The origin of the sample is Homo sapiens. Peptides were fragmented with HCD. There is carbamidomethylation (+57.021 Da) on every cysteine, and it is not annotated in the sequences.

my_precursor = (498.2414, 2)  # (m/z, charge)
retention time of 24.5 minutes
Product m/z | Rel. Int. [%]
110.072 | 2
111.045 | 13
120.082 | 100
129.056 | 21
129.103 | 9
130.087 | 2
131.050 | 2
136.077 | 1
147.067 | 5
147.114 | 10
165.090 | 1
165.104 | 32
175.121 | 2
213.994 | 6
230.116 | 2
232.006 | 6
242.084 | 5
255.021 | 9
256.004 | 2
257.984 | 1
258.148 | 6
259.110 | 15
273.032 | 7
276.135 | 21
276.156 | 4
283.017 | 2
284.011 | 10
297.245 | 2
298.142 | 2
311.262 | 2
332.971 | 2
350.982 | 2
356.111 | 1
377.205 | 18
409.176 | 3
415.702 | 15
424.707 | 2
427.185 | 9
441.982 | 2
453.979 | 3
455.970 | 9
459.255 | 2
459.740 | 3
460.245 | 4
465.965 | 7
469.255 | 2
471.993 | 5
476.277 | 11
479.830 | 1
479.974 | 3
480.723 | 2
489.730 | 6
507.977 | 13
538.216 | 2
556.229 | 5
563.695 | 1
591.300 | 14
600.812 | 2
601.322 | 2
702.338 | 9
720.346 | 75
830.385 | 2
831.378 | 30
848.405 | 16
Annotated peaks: F immonium = 120.082, y(1)-H2O = 129.103, y(1)-NH3 = 130.087, y(1) = 147.114, y(2)-H2O = 258.148, b(2)-NH3 = 259.110, b(2) = 276.135, y(2) = 276.156, y(3) = 377.205, y(7)-H2O²⁺ = 415.702, y(7)²⁺ = 424.707, y(4)-NH3 = 459.255, y(4) = 476.277, precursor-NH3²⁺ = 489.730, y(5) = 591.300, y(6)-H2O = 702.338, y(6) = 720.346, y(7)-H2O = 830.385, y(7)-NH3 = 831.378, y(7) = 848.405
First choice: FQEDVTEK
Confidence: 99%
Mods: none
Calculated mass: 994.4607 Da
Error: +7.5 ppm
Cleavages seen: 7 of 7
Taxon: Homo sapiens
Observed mass: 994.468 Da
Residues whose order the peaks leave open: none